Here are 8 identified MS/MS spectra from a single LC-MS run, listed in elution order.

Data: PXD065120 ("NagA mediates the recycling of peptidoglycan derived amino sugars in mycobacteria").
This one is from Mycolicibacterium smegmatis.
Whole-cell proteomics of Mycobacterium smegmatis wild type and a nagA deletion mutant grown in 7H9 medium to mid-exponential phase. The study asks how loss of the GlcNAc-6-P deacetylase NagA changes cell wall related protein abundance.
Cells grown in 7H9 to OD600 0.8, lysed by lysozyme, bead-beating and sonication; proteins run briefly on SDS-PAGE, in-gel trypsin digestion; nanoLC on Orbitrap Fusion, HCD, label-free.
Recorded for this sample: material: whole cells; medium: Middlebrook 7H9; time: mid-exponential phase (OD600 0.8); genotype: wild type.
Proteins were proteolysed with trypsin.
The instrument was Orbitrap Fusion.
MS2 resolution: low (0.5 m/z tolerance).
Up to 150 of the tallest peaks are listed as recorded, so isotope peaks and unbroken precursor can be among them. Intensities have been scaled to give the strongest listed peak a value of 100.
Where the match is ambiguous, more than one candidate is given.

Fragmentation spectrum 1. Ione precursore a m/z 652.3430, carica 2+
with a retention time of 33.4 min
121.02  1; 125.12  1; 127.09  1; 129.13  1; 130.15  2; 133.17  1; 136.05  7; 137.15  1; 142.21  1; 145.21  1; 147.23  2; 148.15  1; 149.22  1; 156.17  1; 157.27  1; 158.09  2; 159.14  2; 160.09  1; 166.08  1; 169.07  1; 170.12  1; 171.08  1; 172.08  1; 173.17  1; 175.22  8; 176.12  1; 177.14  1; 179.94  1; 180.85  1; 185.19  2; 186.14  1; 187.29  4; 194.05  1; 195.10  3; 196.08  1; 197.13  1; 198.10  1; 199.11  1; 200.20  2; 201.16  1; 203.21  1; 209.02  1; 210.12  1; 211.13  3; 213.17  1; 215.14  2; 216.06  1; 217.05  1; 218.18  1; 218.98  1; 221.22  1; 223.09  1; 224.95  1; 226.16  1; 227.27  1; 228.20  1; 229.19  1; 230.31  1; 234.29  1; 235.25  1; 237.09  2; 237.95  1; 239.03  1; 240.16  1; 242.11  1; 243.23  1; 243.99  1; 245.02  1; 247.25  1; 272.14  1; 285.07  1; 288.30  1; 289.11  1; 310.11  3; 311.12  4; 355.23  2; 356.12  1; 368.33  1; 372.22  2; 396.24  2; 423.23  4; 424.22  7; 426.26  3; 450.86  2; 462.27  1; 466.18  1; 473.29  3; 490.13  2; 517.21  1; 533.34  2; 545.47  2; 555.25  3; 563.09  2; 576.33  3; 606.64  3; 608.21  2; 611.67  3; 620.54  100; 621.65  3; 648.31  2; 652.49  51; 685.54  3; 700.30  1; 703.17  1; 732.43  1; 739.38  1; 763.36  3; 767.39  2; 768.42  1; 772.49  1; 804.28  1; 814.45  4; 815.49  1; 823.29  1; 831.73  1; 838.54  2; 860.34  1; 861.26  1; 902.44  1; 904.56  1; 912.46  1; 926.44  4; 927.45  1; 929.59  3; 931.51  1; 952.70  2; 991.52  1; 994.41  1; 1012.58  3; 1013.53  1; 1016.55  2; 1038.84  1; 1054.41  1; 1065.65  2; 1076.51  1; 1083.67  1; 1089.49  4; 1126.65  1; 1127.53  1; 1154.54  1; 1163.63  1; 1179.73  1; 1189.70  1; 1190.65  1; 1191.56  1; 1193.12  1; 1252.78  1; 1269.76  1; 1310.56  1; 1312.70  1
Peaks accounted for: 175.22 [y1 +R], 685.54 [y6], 929.59 [y8 +DE], 211.13 [b2-NH3], 814.45 [b7-NH3], 815.49 [b7-NH3+i]
Ranked matches: {"ARM[Oxidation]DELVANLR": "90%"}
Precursor error: +0.0 ppm
Protein's organism: Mycolicibacterium smegmatis
Residues the ladder does not order: A1-M3, D4-E5, L6-L10

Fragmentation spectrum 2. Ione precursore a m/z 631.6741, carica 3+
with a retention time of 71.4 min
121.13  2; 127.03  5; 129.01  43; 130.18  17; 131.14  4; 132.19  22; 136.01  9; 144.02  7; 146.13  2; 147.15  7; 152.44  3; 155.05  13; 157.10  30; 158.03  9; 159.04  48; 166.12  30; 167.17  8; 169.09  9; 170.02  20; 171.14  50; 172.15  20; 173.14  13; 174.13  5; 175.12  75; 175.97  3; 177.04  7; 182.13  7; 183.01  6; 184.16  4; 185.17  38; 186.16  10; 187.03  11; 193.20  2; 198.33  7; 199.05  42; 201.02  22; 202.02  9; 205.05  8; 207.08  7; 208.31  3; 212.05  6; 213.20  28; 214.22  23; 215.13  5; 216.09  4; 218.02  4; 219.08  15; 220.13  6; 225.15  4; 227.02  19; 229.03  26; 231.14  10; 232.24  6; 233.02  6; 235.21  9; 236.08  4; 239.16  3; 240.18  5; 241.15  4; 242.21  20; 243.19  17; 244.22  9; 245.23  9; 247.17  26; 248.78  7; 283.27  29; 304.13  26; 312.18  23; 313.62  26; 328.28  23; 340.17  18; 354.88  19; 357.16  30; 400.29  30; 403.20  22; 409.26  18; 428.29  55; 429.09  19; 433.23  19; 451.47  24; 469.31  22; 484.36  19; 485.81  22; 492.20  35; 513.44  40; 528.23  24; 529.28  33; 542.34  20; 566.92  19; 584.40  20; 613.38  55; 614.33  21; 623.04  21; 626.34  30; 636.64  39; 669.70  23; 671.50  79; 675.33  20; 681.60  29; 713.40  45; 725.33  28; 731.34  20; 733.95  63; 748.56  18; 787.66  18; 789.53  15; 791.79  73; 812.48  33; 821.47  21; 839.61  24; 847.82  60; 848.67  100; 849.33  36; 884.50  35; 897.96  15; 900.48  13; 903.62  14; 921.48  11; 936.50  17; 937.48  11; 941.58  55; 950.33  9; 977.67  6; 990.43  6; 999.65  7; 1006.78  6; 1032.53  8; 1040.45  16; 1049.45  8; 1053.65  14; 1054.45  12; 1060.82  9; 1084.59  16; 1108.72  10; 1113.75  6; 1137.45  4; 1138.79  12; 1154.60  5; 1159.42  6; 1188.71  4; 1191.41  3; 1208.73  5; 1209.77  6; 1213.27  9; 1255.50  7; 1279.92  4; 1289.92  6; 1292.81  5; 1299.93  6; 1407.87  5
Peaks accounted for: 175.12 [y1 +R], 304.13 [y2 +E], 1154.60 [y9], 613.38 [y10^2 +A], 733.95 [y12^2 +QI], 791.79 [y13^2 +D], 528.23 [y13^3], 847.82 [y14^2 +I], 897.96 [y15^2 +V], 199.05 [b2 +VV], 312.18 [b3 +I], 157.10 [y1-H2O], 171.14 [a2], 409.26 [b4-H2O or y10^3], 136.01 [imm(Y)]
Ranked matches: {"VVIDQIASYTETRLER": "99%"}
Precursor error: +0.1 ppm
Protein's organism: Mycolicibacterium smegmatis
Residues the ladder does not order: Q5-I6, S8-L14

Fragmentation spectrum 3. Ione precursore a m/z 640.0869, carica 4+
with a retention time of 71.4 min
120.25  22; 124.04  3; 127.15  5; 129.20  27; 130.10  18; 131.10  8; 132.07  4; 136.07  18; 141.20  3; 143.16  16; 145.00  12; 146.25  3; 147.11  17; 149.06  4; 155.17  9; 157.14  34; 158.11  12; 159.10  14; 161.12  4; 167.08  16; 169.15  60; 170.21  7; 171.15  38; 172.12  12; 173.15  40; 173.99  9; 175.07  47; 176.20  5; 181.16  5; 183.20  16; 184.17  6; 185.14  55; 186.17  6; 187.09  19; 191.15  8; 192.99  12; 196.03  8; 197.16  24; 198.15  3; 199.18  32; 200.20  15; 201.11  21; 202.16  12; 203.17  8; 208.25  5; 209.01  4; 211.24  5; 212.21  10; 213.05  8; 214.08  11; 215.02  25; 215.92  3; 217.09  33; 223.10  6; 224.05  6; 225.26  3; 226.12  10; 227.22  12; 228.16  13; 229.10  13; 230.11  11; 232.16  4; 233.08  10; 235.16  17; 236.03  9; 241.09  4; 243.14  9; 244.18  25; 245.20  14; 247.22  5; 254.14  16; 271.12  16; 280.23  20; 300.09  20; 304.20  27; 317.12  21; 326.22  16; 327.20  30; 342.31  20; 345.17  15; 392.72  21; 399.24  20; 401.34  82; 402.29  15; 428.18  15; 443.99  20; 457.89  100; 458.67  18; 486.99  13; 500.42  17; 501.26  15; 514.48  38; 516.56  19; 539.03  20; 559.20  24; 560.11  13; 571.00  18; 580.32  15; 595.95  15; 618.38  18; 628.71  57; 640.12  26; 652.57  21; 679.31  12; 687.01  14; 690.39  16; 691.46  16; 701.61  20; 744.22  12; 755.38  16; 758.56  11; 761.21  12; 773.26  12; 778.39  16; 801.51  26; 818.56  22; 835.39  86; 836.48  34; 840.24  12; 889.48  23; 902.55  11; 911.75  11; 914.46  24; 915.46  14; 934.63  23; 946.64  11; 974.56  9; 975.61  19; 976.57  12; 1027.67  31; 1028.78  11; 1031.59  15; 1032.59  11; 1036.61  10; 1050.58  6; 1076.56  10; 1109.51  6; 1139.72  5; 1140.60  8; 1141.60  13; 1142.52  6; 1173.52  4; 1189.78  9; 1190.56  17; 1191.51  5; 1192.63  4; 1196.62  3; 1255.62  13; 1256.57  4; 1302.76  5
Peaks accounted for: 147.11 [y1 +K], 317.12 [y3 +GI], 778.39 [y8], 835.39 [y9 +G], 1031.59 [y11 +PV], 1302.76 [y14 +PSS], 155.17 [b3^2 +NHG], 559.20 [b5 +LH], 280.23 [b5^2], 801.51 [b7 +IE], 401.34 [b7^2], 914.46 [b8 +I], 457.89 [b8^2], 1027.67 [b9 +L], 514.48 [b9^2], 1140.60 [b10 +I], 571.00 [b10^2], 1255.62 [b11 +D], 628.71 [b11^2], 224.05 [a2], 836.48 [y9+i], 915.46 [b8+i], 1028.78 [b9+i], 1032.59 [y11+i], 1256.57 [b11+i]
Ranked matches: {"NHGLHIEILIDPSSPVGSTDSAGIK": "99%"}
Precursor error: +0.0 ppm
Protein's organism: Mycolicibacterium smegmatis
Residues the ladder does not order: N1-G3, L4-H5, I6-E7, P12-S14, P15-V16, S18-A22, G23-I24

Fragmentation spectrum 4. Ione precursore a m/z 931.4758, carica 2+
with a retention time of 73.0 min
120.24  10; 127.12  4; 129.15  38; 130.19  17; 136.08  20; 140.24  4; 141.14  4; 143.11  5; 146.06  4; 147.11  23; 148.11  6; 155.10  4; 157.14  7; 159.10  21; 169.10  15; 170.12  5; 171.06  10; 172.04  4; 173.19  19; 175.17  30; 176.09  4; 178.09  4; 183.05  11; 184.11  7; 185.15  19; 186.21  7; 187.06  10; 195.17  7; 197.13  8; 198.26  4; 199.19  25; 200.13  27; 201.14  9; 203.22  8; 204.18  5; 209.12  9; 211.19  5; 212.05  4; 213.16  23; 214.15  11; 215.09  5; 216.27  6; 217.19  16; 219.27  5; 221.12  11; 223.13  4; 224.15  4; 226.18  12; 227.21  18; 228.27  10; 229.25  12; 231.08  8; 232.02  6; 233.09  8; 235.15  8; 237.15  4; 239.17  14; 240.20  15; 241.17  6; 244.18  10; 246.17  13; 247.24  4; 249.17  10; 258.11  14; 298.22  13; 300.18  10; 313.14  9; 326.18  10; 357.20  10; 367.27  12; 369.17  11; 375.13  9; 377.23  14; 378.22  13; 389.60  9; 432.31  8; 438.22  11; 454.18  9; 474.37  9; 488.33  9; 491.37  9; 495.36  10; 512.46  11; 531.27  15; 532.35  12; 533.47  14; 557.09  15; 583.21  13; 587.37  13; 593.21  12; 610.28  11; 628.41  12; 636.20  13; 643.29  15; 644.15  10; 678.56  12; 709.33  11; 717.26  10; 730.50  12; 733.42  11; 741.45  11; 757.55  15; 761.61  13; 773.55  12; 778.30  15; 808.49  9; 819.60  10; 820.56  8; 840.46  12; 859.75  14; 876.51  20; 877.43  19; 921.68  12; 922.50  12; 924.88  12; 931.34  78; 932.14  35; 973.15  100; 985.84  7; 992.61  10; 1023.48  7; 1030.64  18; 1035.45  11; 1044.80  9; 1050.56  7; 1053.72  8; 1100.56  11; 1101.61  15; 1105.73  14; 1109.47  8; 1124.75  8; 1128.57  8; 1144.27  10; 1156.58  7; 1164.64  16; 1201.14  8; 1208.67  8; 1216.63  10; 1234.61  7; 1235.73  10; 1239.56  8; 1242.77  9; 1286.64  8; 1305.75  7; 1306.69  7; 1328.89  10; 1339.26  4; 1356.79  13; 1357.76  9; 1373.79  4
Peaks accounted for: 175.17 [y1 +R], 593.21 [y5], 778.30 [y7 +GQ], 992.61 [y9 +VD], 1105.73 [y10 +L], 1234.61 [y11 +E], 491.37 [b4], 628.41 [b5 +H], 757.55 [b6 +E], 157.14 [y1-H2O], 197.13 [b2-H2O], 326.18 [b3-H2O], 610.28 [b5-H2O], 187.06 [a2], 120.24 [imm(F)]
Ranked matches: {"LTEFHELVDGQFGTIR": "90%"}
Precursor error: +0.0 ppm
Protein's organism: Mycolicibacterium smegmatis
Residues the ladder does not order: L1-F4, V8-D9, G10-Q11, F12-I15

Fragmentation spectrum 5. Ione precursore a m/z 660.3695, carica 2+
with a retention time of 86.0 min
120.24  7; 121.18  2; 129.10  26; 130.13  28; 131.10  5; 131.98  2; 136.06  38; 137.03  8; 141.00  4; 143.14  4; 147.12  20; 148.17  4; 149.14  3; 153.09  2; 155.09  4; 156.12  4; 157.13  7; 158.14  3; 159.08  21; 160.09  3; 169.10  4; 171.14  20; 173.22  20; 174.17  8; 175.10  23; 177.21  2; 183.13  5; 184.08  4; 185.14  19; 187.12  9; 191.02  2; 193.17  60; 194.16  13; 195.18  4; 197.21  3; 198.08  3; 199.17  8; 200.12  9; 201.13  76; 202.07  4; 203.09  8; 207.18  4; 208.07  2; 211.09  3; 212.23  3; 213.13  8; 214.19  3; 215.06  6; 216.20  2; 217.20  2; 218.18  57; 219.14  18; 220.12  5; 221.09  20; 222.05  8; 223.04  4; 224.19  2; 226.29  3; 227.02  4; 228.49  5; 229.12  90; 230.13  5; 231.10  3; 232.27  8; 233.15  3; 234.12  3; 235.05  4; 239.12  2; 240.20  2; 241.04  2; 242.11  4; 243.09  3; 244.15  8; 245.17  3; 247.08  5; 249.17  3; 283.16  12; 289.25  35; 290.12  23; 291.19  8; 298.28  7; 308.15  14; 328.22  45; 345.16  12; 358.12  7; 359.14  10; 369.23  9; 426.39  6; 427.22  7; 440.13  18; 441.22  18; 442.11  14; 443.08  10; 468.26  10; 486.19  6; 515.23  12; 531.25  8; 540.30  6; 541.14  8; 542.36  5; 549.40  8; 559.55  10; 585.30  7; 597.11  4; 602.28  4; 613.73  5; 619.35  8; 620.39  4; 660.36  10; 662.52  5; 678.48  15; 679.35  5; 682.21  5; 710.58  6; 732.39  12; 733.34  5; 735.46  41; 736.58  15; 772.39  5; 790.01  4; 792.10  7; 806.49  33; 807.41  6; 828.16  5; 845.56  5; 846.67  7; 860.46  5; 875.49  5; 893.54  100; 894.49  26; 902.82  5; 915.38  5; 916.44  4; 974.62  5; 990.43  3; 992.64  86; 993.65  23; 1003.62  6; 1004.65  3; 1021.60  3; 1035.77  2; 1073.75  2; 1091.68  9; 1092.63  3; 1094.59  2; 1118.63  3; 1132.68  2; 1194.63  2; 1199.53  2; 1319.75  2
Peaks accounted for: 175.10 [y1 +R], 232.27 [y2 +G], 345.16 [y3 +L], 515.23 [y5 +AV], 678.48 [y6 +Y], 735.46 [y7 +G], 806.49 [y8 +A], 893.54 [y9 +S], 992.64 [y10 +V], 1091.68 [y11 +V], 229.12 [b2 +DL], 328.22 [b3 +V], 585.30 [b6 +VSA], 157.13 [y1-H2O], 875.49 [y9-H2O], 974.62 [y10-H2O], 211.09 [b2-H2O], 201.13 [a2], 136.06 [imm(Y)], 679.35 [y6+i], 736.58 [y7+i], 807.41 [y8+i], 894.49 [y9+i], 993.65 [y10+i], 1092.63 [y11+i]
Ranked matches: {"DLVVSAGYAVLGR": "99%"}
Precursor error: -0.0 ppm
Protein's organism: Mycolicibacterium smegmatis
Residues the ladder does not order: D1-L2, A9-V10

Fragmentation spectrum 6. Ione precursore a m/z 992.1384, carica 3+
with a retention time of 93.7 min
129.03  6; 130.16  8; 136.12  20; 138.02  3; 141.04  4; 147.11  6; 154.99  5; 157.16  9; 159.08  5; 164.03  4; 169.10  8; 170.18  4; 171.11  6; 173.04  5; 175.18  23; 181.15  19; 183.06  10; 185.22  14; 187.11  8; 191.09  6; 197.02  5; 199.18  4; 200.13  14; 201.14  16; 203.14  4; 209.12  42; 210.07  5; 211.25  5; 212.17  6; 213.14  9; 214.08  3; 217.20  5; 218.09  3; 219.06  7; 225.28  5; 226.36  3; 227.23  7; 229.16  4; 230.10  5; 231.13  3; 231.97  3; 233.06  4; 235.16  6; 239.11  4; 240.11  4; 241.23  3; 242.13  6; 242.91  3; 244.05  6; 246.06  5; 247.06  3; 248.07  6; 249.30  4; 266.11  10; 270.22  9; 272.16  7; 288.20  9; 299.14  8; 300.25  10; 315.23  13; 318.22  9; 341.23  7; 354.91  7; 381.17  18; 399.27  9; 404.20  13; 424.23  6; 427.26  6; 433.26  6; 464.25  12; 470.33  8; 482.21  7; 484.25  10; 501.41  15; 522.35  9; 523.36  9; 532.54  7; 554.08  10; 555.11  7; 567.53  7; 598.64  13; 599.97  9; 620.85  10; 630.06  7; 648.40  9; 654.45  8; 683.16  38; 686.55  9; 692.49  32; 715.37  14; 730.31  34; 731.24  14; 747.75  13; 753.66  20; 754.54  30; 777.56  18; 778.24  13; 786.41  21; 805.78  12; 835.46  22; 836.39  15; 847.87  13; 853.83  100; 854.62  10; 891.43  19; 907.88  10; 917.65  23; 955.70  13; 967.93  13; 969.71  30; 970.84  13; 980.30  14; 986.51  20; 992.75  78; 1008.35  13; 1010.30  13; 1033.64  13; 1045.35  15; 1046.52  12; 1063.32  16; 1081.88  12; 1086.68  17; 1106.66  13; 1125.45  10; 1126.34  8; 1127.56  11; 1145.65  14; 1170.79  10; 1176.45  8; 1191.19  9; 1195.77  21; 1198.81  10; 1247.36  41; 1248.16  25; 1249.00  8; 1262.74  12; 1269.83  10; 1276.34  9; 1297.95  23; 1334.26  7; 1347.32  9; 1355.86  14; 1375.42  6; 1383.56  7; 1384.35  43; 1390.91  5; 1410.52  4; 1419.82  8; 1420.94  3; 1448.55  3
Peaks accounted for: 175.18 [y1 +R], 288.20 [y2 +I], 522.35 [y4 +SF], 835.46 [y7 +LAE], 1106.66 [y9 +RD], 805.78 [y13^2], 1008.35 [y16^2 +QLY], 1081.88 [y17^2 +F], 1198.81 [y19^2 +AY], 1247.36 [y20^2 +P], 1297.95 [y21^2 +T], 209.12 [b2 +HA], 266.11 [b3 +G], 381.17 [b4 +D], 482.21 [b5 +T], 683.16 [b12^2], 157.16 [y1-H2O], 270.22 [y2-H2O], 248.07 [b3-H2O], 464.25 [b5-H2O], 181.15 [a2], 136.12 [imm(Y)], 836.39 [y7+i]
Ranked matches: {"HAGDTPAYFQLYYPEDRDLAESFIR": "99%"}
Precursor error: +0.0 ppm
Protein's organism: Mycolicibacterium smegmatis
Residues the ladder does not order: H1-A2, A7-Y8, Q10-Y12, Y13-D16, R17-D18, L19-E21, S22-F23

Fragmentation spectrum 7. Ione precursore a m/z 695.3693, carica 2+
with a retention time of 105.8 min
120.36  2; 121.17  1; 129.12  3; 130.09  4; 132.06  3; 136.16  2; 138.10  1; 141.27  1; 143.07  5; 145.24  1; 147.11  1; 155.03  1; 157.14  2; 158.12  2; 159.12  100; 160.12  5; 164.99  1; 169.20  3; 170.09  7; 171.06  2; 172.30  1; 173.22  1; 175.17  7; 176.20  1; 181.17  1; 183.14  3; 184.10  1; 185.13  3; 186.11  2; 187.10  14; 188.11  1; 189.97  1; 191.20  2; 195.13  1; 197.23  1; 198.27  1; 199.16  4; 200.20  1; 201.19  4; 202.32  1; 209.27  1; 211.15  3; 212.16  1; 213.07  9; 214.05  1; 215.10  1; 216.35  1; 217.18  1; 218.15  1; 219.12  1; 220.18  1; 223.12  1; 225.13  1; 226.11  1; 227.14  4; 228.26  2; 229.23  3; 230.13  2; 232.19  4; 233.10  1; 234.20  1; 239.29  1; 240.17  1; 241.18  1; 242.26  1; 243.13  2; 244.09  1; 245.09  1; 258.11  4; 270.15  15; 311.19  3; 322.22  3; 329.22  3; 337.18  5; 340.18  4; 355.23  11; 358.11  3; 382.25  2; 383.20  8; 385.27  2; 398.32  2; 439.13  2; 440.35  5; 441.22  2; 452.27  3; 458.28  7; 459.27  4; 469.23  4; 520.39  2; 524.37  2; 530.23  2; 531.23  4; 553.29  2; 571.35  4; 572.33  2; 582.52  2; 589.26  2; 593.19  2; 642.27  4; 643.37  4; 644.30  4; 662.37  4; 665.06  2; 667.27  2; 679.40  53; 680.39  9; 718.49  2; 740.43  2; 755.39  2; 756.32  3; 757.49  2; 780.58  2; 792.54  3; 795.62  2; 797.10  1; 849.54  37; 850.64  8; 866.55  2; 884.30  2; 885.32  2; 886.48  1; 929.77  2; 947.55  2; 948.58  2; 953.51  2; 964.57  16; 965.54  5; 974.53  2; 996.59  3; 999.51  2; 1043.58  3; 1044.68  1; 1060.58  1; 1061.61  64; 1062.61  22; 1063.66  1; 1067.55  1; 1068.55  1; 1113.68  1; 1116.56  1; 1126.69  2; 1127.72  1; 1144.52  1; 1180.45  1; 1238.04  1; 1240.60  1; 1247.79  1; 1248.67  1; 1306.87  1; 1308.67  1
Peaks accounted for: 175.17 [y1 +R], 322.22 [y2 +F], 469.23 [y3 +F], 582.52 [y4 +L], 679.40 [y5 +P], 792.54 [y6 +L], 849.54 [y7 +G], 964.57 [y8 +D], 1061.61 [y9 +P], 143.07 [b2 +AA], 329.22 [b3 +W], 157.14 [y1-H2O], 452.27 [y3-NH3], 662.37 [y5-NH3], 947.55 [y8-NH3], 1043.58 [y9-H2O], 311.19 [b3-H2O], 398.32 [a4], 159.12 [imm(W)], 680.39 [y5+i], 850.64 [y7+i], 948.58 [y8-NH3+i], 965.54 [y8+i], 1044.68 [y9-H2O+i], 1062.61 [y9+i]
Ranked matches: {"AAWPDGLPLFFR": "99%"}
Precursor error: -0.0 ppm
Residues the ladder does not order: none

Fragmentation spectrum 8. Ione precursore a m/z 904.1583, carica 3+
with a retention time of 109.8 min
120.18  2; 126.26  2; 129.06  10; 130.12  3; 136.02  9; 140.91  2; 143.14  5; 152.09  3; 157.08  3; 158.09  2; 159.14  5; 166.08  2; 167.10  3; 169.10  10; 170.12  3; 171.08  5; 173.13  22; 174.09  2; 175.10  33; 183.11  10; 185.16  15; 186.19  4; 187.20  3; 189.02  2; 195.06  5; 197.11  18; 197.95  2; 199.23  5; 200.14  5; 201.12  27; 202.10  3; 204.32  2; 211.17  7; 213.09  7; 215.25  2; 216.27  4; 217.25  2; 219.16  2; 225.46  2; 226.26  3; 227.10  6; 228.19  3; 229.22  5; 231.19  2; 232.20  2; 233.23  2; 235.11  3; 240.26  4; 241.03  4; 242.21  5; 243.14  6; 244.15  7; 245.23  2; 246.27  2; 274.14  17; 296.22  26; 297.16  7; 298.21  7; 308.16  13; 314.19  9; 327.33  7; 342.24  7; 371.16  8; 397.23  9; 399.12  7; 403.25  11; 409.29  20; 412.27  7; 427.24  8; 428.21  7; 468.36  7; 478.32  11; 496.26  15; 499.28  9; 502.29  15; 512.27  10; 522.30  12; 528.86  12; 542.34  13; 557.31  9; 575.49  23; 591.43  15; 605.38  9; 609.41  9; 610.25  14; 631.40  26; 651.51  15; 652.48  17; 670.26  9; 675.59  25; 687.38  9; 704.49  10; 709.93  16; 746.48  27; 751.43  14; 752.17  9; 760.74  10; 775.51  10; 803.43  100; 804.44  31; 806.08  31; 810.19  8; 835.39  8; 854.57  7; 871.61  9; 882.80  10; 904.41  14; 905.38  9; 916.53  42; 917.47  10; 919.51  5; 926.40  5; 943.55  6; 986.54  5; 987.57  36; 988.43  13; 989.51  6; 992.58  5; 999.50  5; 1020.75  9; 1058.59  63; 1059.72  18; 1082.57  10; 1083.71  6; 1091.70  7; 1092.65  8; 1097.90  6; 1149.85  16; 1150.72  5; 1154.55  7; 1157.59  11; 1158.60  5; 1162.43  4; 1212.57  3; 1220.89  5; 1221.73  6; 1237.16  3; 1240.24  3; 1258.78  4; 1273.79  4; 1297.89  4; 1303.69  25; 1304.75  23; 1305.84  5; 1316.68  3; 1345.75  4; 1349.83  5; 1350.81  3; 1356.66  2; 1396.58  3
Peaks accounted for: 175.10 [y1 +R], 605.38 [y5], 919.51 [y7 +QW], 1091.70 [y9 +TA], 1303.69 [y11 +PD], 652.48 [y11^2], 806.08 [y14^2 +PPI], 687.38 [b6], 871.61 [b8 +LA], 999.50 [b9 +Q], 704.49 [b13^2], 227.10 [b2-H2O], 427.24 [b4-H2O], 159.14 [imm(W)], 1304.75 [y11+i]
Ranked matches: {"FPISEILAQTPPIPDTAQWGIFLR": "90%"}
Precursor error: +0.0 ppm
Protein's organism: Mycolicibacterium smegmatis
Residues the ladder does not order: F1-I6, L7-A8, P11-I13, P14-D15, T16-A17, Q18-W19, G20-L23